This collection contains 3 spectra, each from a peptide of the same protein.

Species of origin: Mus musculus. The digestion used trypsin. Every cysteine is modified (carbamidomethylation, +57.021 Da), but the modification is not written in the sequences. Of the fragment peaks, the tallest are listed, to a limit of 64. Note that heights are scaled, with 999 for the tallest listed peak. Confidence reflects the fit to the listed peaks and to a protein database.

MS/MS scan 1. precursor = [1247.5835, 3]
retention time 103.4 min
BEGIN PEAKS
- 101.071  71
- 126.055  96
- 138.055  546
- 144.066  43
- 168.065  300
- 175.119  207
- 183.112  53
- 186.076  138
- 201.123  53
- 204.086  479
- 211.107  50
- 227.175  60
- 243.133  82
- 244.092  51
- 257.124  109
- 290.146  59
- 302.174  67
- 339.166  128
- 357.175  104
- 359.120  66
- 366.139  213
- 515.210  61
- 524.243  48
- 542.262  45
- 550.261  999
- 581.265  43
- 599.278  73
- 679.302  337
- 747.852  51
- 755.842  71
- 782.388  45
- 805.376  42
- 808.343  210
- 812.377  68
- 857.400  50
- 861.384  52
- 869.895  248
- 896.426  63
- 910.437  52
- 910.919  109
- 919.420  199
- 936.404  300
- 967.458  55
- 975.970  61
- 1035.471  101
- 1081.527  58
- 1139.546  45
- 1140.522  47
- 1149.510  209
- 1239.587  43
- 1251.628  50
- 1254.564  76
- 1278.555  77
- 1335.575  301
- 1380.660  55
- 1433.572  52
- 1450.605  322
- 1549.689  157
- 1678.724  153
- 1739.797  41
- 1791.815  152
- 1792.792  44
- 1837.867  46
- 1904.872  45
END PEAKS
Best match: EVQQGGPADKAGLENEDVIIEVNGENVQEEPYDR (near certain, 99%)
Annotated peaks:
Q immonium	101.07
y1	175.12
a2	201.12
b2-H2O	211.11
int. II	227.18
int. LE	243.13
int. EN	244.09
int. QQ	257.12
y2	290.15
b3-H2O	339.17
b3	357.18
int. NED	359.12
b5-H2O	524.24
b5	542.26
y4	550.26
b6-H2O	581.27
b6	599.28
y5	679.30
b15²⁺	747.85
y6	808.34
b16²⁺	812.38
b17-NH3²⁺	861.38
b17²⁺	869.90
b18-H2O²⁺	910.44
b18-NH3²⁺	910.92
b18²⁺	919.42
y7	936.40
b19-NH3²⁺	967.46
b19²⁺	975.97
y8	1035.47
b11	1081.53
y9	1149.51
b13	1251.63
y10	1278.56
y11	1335.58
b14	1380.66
b18	1837.87

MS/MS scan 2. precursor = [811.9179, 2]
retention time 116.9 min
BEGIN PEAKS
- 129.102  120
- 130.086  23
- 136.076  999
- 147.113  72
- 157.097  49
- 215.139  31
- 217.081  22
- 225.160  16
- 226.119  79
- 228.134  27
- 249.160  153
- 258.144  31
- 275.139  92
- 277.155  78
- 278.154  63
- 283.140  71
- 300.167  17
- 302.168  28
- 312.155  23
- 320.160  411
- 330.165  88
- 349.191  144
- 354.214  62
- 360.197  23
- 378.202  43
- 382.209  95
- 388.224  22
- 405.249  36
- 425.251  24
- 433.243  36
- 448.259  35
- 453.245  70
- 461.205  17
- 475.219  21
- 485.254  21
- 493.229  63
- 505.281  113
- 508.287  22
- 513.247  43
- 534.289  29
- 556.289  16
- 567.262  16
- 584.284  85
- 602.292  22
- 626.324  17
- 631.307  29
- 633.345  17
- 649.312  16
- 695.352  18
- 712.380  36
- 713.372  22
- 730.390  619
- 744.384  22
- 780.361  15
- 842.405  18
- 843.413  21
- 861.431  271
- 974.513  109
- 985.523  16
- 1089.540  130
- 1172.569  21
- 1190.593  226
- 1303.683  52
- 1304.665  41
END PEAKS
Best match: GVYLTDIMPQGVAMK (near certain, 99%)
Annotated peaks:
a2	129.10
y1-NH3	130.09
Y immonium	136.08
y1	147.11
b2	157.10
int. LT	215.14
int. TD	217.08
int. PQ	226.12
int. GVA	228.13
int. YL-CO	249.16
int. YL	277.16
y2	278.15
int. PQG	283.14
int. LTD-H2O	312.16
b3	320.16
int. LTD	330.17
y3	349.19
int. YLT	378.20
int. PQGV	382.21
a4	405.25
b4	433.24
y4	448.26
int. PQGVA	453.25
int. TDIM	461.21
int. YLTD	493.23
y5	505.28
b5	534.29
int. PQGVAM	584.28
b6-H2O	631.31
y6	633.35
b6	649.31
y7-NH3	713.37
y7	730.39
b7-H2O	744.38
y8	861.43
y9	974.51
y10	1089.54
y11-H2O	1172.57
y11	1190.59
y12	1303.68

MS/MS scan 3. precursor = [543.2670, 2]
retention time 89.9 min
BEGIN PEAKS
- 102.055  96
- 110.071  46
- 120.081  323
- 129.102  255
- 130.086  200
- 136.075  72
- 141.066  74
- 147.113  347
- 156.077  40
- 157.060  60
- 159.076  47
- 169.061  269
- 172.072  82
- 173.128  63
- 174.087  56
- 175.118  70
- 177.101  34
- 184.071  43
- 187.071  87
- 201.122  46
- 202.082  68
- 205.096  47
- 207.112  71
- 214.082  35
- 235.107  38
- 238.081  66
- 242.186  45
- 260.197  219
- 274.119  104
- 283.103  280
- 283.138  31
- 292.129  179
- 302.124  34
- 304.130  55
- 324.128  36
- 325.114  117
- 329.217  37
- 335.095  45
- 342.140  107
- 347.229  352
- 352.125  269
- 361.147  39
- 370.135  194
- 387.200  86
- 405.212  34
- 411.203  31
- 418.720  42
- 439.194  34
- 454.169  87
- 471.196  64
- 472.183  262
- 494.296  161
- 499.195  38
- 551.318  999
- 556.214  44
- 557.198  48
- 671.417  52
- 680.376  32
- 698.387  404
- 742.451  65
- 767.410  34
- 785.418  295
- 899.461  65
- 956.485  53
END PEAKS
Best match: EGNSFGFSLK (near certain, 99%)
Annotated peaks:
a1	102.06
F immonium	120.08
y1-H2O	129.10
y1-NH3	130.09
y1	147.11
a2	159.08
b2-H2O	169.06
int. GN	172.07
int. SL-CO	173.13
int. NS-CO	174.09
int. FG-CO	177.10
int. NS-H2O	184.07
b2	187.07
int. SL	201.12
int. NS	202.08
int. FG	205.10
int. SF-CO	207.11
int. SF	235.11
y2-H2O	242.19
y2	260.20
int. SFG-H2O	274.12
b3-H2O	283.10
int. SFG	292.13
y3-H2O	329.22
y3	347.23
b4-H2O	370.14
int. GFSL	405.21
int. SFGF	439.19
y4	494.30
y5	551.32
y6-H2O	680.38
y6	698.39
y7-H2O	767.41
y7	785.42
y8	899.46
y9	956.49

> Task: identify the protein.
Na(+)/H(+) exchange regulatory cofactor NHE-RF3 (Pdzk1, Q9JIL4).

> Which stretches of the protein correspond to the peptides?
EGNSFGFSLK (141-150), GVYLTDIMPQGVAMK (157-171), EVQQGGPADKAGLENEDVIIEVNGENVQEEPYDR (405-438).

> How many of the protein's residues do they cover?
In residues: 59 of 519, or 11%.